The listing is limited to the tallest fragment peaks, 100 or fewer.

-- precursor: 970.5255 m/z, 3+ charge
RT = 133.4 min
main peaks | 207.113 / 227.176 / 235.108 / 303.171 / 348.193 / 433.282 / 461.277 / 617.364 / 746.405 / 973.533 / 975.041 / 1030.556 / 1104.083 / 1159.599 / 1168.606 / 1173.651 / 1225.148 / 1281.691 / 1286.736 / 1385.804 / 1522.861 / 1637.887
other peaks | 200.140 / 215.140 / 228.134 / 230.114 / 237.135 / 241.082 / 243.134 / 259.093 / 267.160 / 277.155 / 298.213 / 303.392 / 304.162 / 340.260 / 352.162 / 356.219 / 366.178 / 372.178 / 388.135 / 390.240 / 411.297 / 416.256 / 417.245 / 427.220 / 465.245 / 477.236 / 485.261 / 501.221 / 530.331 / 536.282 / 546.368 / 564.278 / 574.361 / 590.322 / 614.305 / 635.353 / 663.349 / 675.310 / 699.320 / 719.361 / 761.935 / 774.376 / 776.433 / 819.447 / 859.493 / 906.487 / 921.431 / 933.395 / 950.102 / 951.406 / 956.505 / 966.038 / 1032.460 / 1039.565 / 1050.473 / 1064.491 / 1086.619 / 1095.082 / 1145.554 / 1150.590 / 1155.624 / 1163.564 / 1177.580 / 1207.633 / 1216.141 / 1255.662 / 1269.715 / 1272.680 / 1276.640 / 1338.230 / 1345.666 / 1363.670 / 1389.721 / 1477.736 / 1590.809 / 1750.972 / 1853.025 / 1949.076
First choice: YAILIEEEPTLDHVLSLNIESILER (confidence 99%)
Backbone bonds with an ion: 21 of 24
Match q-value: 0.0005
Protein match: Small ribosomal subunit protein uS4 (rps4, Q6LXN0)
Residues: 80-104
Protein's organism: Methanococcus maripaludis
Observed mass: 2908.555 Da
Residues the ladder does not order: Y1-A2, P9-T10, E24-R25
Fragment annotation: 304.162 y2, 417.245 y3, 530.331 y4, 617.364 y5, 746.405 y6, 859.493 y7, 973.533 y8, 1086.619 y9, 1173.651 y10, 1286.736 y11, 1385.804 y12, 1522.861 y13, 761.935 y13^2+, 1637.887 y14, 819.447 y14^2+, 1750.972 y15, 1949.076 y17, 975.041 y17^2+, 1039.565 y18^2+, 1104.083 y19^2+, 1168.606 y20^2+, 1225.148 y21^2+, 1281.691 y22^2+, 1338.230 y23^2+, 235.108 b2, 348.193 b3, 461.277 b4, 574.361 b5, 1159.599 b10, 1272.680 b11, 956.505 y8-NH3, 1269.715 y11-NH3, 635.353 y11-NH3^2+, 966.038 y17-H2O^2+, 1030.556 y18-H2O^2+, 1095.082 y19-H2O^2+, 1216.141 y21-H2O^2+, 207.113 a2, 433.282 a4, 546.368 a5, 200.140 internal LN-CO, 215.140 internal TL, 227.176 internal IL, 228.134 internal LN, 237.135 internal HV, 241.082 internal EE-H2O, 243.134 internal IE, 259.093 internal EE, 298.213 internal AIL, 340.260 internal ILI, 352.162 internal DHV, 356.219 internal LIE, 366.178 internal LDH, 372.178 internal IEE, 388.135 internal EEE, 411.297 internal AILI, 427.220 internal PTLD, 465.245 internal LDHV, 485.261 internal LIEE, 501.221 internal IEEE, 564.278 internal PTLDH, 663.349 internal PTLDHV

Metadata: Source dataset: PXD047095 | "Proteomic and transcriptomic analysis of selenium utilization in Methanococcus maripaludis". Origin (species): Methanococcus maripaludis. The study asks which genes and proteins of the methanogenic archaeon Methanococcus maripaludis respond to selenium supply. Five replicate cultures grown with selenite (culture 0) were serially passaged eight times in selenium-free medium (cultures 1 to 8), and the proteome and transcriptome of selenium-adequate and selenium-depleted cells were compared. Selenium sources and putative transporter mutants were further tested with a reporter strain. Recorded for this sample: strain: JJ (DSM 2067); genome: CP026606; material: cells; medium: McSe medium. The proteins underwent trypsin digestion. Instrument and fragmentation method: Q Exactive, HCD.